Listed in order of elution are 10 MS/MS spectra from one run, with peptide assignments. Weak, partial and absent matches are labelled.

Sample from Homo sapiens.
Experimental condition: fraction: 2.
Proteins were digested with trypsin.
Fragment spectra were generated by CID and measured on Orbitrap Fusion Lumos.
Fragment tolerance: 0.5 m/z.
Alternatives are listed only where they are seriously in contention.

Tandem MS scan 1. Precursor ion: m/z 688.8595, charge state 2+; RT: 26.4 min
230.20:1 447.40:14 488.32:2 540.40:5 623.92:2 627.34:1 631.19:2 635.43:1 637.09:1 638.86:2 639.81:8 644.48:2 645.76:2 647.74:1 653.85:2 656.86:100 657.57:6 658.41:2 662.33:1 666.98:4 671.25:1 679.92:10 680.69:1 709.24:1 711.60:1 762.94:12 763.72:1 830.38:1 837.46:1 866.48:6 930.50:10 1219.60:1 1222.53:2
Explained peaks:
y2	447.40
b6	930.50
precursor-H2O^2+	679.92
b2	540.40
What it could be: {"[+229.1629]-YM[+15.9949]SSTDAK[+229.1629]": "highly likely, 90%"}
Mass error: -1.1 ppm
Share of listed intensity explained: 19%
From protein: Protein unc-45 homolog A (UNC45A, Q9H3U1)
Precursor neutral mass: 1375.704 Da
Order not fixed by the main ion series: Y1-M2, S3-D6, A7-K8

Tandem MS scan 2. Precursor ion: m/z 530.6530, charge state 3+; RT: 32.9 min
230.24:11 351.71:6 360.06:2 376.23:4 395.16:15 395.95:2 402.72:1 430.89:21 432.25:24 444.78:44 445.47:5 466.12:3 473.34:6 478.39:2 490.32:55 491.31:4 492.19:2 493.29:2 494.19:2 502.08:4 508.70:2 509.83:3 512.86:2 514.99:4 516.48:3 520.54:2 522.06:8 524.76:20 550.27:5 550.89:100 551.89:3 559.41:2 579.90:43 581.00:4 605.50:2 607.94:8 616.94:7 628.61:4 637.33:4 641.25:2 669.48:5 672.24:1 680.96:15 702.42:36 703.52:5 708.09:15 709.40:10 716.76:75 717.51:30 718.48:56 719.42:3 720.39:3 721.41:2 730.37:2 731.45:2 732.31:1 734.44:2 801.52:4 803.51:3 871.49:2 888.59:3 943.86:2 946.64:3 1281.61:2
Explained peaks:
b6^2+	550.89
y2	490.32
b4^2+	444.78
y6^2+	579.90
y4	702.42
b2	432.25
precursor-H2O^3+	524.76
b3^2+	395.16
b7^2+	607.94
y4^2+	351.71
y2-NH3	473.34
y4 iso1	703.52
y7^2+	637.33
y2 iso1	491.31
y1	376.23
y5	801.52
b4	888.59
y3	605.50
What it could be: {"[+229.1629]-SDK[+229.1629]VPDNK[+229.1629]": "almost certain, 99%"}
Mass error: -1.3 ppm
Share of listed intensity explained: 53%
From protein: Coatomer subunit gamma-1 (COPG1, Q9Y678)
Precursor neutral mass: 1588.937 Da
Order not fixed by the main ion series: none

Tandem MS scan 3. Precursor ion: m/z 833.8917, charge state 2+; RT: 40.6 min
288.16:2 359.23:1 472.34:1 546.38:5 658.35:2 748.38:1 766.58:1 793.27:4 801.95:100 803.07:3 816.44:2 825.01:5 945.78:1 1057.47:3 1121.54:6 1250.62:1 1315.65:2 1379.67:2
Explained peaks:
b8	1121.54
y4	546.38
precursor-H2O^2+	825.01
y2	288.16
b4	658.35
b10	1379.67
b1	359.23
b2	472.34
y6	748.38
b9	1250.62
What it could be: {"[+229.1629]-ELGENM[+15.9949]SDEELR": "highly likely, 90%"}
Mass error: -1.8 ppm
Share of listed intensity explained: 19%
From protein: Centrin-3 (CETN3, O15182)
Precursor neutral mass: 1665.769 Da
Order not fixed by the main ion series: G3-E4, N5-M6, S7-D8, L11-R12

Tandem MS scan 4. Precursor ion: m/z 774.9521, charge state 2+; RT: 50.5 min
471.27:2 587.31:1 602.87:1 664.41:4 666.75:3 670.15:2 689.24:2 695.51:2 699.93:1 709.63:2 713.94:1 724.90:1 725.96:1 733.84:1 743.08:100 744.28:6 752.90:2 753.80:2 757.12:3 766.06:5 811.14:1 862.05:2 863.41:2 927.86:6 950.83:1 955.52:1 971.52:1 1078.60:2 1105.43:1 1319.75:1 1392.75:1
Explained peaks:
b6	743.08
b6 iso1	744.28
precursor-H2O^2+	766.06
What it could be: {"[+229.1629]-QLSGAGSETLK[+229.1629]": "more likely than not, 80%"}
Precursor neutral mass: 1547.890 Da

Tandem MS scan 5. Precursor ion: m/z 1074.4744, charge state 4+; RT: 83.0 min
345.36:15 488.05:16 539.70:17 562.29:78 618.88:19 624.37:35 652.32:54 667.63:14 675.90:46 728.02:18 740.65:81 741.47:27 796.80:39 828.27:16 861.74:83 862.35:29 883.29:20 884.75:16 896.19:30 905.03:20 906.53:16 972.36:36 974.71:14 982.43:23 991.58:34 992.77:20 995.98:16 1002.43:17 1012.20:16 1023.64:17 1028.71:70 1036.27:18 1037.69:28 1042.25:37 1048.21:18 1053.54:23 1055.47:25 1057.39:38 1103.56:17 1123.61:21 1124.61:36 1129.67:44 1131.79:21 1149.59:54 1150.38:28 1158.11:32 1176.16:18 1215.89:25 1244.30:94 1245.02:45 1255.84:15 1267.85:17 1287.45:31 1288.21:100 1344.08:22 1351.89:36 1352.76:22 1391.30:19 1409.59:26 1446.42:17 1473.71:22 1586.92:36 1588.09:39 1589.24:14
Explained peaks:
y20^2+	1244.30
b13^2+	861.74
b11^2+	740.65
y8^2+	562.29
b4	652.32
b10^2+	675.90
b12^2+	796.80
y22^2+	1351.89
b26^2+	1586.92
y18^2+	1158.11
y21^2+	1287.45
b17^2+	1055.47
y19^2+	1215.89
y8	1123.61
b14^2+	905.03
y11^2+	728.02
b1	345.36
What it could be: {"[+229.1629]-DLGHPVEEEDELESGDQEDEDDESEDPGK[+229.1629]DLDHI": "highly likely, 90%"}
Mass error: -0.9 ppm
Share of listed intensity explained: 37%
From protein: General vesicular transport factor p115 (USO1, O60763)
Precursor neutral mass: 4293.868 Da
Order not fixed by the main ion series: L2-H4, P5-D10, E18-E23, S24-D26, P27-I34

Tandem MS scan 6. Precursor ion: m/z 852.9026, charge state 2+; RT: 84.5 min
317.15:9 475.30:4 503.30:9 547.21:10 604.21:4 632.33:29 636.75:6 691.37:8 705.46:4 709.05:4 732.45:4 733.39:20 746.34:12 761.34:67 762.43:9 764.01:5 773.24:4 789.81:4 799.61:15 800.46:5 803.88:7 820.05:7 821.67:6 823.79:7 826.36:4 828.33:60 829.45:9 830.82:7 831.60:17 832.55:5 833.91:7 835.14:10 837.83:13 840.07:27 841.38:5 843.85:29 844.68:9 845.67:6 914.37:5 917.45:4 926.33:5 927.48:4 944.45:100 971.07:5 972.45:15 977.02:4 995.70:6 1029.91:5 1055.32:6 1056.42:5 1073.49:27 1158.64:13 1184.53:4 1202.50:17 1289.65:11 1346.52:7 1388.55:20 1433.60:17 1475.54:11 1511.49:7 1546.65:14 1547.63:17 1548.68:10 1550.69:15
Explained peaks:
y8	944.45
b4	761.34
precursor-H2O^2+	843.85
b3	632.33
y9	1073.49
y11	1388.55
y6 or a4	733.39
b10	1433.60
y10	1202.50
b6	972.45
b7	1158.64
b8	1289.65
y5	547.21
b4 iso1	762.43
b2	503.30
b1	317.15
b9	1346.52
y8-H2O	926.33
b5-NH3	841.38
y10-H2O	1184.53
a2	475.30
a3	604.21
What it could be: {"[+229.1629]-SWEEPNWMGSPR": "almost certain, 99%"}
Mass error: -1.3 ppm
Share of listed intensity explained: 53%
From protein: Mitochondrial dynamics protein MIEF1 (MIEF1, Q9NQG6)
Precursor neutral mass: 1703.791 Da
Order not fixed by the main ion series: P5-N6, P11-R12

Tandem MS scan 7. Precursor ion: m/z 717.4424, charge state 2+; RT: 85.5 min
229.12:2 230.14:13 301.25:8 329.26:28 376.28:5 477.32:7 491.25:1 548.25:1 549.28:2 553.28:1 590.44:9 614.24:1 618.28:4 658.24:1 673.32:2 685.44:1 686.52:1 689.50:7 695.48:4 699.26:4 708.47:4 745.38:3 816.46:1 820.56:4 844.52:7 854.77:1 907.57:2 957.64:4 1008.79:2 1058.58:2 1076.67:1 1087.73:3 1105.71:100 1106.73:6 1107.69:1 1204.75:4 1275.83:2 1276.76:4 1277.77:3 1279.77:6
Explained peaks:
y8	1105.71
b1	329.26
y3	590.44
a1	301.25
y2	477.32
b6	844.52
y4	689.50
y8 iso1	1106.73
y1	376.28
precursor-H2O^2+	708.47
b7	957.64
y5	820.56
b5	745.38
y8-H2O	1087.73
y6	907.57
What it could be: {"[+229.1629]-VPTSMVLTK[+229.1629]": "almost certain, 99%"}
Mass error: -1.9 ppm
Share of listed intensity explained: 75%
From protein: Mitochondrial antiviral-signaling protein (MAVS, Q7Z434)
Precursor neutral mass: 1432.870 Da
Order not fixed by the main ion series: P2-T3

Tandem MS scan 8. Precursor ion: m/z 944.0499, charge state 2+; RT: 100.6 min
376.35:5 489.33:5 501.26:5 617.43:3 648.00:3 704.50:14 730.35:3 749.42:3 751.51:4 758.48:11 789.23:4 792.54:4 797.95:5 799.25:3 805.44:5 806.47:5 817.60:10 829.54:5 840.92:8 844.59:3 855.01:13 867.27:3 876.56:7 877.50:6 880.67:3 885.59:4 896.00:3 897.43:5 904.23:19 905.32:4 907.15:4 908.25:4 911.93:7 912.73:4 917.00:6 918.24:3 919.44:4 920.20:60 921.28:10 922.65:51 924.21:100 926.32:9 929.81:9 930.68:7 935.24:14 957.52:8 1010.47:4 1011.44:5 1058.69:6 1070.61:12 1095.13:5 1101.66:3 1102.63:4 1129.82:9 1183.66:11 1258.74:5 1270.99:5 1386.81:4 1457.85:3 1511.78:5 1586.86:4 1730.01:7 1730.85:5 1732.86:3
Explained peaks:
y4	704.50
precursor-H2O^2+	935.24
b8	1070.61
b5 or y11^2+	758.48
b9	1183.66
y5	817.60
y8	1129.82
b7	957.52
y7	1058.69
y9	1258.74
b12	1511.78
b6	829.54
b3	501.26
y2	489.33
y1	376.35
y10	1386.81
y12	1586.86
y3	617.43
a5	730.35
What it could be: {"[+229.1629]-AAEQEAQLLSQLK[+229.1629]": "almost certain, 99%"}
Mass error: -1.4 ppm
Share of listed intensity explained: 24%
From protein: Serine/threonine-protein kinase Nek4 (NEK4, P51957)
Precursor neutral mass: 1886.085 Da
Order not fixed by the main ion series: A2-E3

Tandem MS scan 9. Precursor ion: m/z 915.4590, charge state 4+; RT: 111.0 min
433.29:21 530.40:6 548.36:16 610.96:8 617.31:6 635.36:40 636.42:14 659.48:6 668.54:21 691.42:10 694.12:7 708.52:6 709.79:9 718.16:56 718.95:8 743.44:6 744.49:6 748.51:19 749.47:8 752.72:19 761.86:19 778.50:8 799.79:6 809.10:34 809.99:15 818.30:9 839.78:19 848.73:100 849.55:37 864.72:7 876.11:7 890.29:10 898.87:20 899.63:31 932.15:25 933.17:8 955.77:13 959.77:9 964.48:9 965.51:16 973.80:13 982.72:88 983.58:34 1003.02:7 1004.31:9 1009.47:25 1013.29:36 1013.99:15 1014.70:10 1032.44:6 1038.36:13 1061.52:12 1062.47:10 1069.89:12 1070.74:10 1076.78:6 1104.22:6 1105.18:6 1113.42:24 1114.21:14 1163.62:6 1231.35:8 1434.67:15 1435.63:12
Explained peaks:
y15^2+	848.73
b16^2+	982.72
y4	635.36
y18^2+	1013.29
b15^2+	932.15
y20^2+	1113.42
y2	433.29
y16^2+	898.87
y5	748.51
y3	548.36
b11	1434.67
y4 iso1	636.42
y17^2+	955.77
y19^2+	1069.89
b11 iso1	1435.63
b4	691.42
b7	964.48
y5 iso1	749.47
b9^2+	610.96
b5	778.50
y20-H2O^2+	1104.22
y13^2+	743.44
y3-H2O	530.40
y4-H2O	617.31
What it could be: {"[+229.1629]-TC[+57.0215]SLSGEQQDVSIDLTPLAQSGGSSYISDGK[+229.1629]": "almost certain, 99%"}
Mass error: -0.5 ppm
Share of listed intensity explained: 48%
From protein: Cation-independent mannose-6-phosphate receptor (IGF2R, P11717)
Precursor neutral mass: 3657.807 Da
Order not fixed by the main ion series: T1-L4, G6-E7, D10-V11, P17-L18, A19-Y26, G30-K31

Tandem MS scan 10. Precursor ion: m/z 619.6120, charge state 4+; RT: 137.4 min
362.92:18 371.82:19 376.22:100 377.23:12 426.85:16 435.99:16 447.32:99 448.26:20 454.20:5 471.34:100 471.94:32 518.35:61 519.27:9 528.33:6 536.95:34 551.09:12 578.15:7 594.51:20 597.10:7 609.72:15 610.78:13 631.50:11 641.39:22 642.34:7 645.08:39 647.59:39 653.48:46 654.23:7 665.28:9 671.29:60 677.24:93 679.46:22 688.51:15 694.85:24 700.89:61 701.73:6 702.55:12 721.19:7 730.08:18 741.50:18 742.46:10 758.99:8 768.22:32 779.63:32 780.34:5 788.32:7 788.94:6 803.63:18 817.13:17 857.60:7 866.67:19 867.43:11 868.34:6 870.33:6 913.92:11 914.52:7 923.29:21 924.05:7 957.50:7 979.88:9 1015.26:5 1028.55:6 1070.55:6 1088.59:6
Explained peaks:
y1	376.22
y2	447.32
y3	518.35
y11^2+ or b10^2+	645.08
b13-H2O^2+	779.63
y13^2+	768.22
b4	641.39
b11-H2O^2+	679.46
b16^2+	923.29
y2 iso1	448.26
y10^2+ or b9^2+	594.51
b15^2+	866.67
b12-H2O^2+	730.08
y14^2+	803.63
b14^2+	817.13
b11^2+	688.51
y1 iso1	377.23
y12^2+	702.55
y9^2+	551.09
y4	631.50
b17^2+	979.88
y3 iso1	519.27
b13^2+	788.32
b4 iso1	642.34
b15-H2O^2+	857.60
b6	870.33
b3	528.33
b18^2+	1015.26
What it could be: {"[+229.1629]-AVQLTQAMDTSTVGVLLAAK[+229.1629]": "almost certain, 99%"}
Mass error: +0.2 ppm
Share of listed intensity explained: 47%
From protein: Protein transport protein Sec31A (SEC31A, O94979)
Precursor neutral mass: 2474.419 Da
Order not fixed by the main ion series: A1-Q3, T5-Q6, D9-S11, T12-V13